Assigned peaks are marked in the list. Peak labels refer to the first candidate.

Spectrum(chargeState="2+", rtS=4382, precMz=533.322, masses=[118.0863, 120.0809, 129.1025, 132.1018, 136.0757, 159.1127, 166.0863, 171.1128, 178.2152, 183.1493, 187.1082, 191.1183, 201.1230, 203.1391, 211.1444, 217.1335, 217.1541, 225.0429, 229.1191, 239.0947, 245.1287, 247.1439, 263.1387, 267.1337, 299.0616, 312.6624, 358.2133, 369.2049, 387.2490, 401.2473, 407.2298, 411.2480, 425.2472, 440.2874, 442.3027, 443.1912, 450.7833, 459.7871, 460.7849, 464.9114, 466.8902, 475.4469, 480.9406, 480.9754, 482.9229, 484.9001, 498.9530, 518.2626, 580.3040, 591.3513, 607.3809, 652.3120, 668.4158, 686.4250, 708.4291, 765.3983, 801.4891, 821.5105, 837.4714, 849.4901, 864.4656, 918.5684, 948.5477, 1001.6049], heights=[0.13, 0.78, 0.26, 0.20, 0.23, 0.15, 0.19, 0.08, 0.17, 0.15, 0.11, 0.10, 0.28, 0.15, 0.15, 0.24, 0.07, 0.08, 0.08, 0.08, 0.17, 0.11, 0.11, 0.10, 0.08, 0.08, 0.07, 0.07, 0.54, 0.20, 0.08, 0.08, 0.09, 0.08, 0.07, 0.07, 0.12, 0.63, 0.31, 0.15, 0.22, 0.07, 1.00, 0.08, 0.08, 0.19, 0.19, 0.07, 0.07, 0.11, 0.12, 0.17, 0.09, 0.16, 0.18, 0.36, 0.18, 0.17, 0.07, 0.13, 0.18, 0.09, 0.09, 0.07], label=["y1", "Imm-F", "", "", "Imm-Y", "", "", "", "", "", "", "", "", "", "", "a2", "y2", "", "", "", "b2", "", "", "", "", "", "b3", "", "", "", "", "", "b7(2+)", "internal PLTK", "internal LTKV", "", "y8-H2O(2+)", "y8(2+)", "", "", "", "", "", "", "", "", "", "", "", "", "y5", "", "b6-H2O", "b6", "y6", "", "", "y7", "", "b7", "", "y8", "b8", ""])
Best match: FPLTKVYVV, near certain
Mods: none
Intensity explained: 34%
Bonds covered: 7 of 8
Observed mass: 1064.629 Da
Order not fixed by the main ion series: K5-V6

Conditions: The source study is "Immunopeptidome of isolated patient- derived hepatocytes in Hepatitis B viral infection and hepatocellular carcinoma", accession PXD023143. The specimen is from Homo sapiens. Sample conditions: extract: HLA-I bound peptides (immunoprecipitation). These are peptides measured without any protease digest. MS2 spectra: HCD, acquired on Orbitrap Fusion Lumos.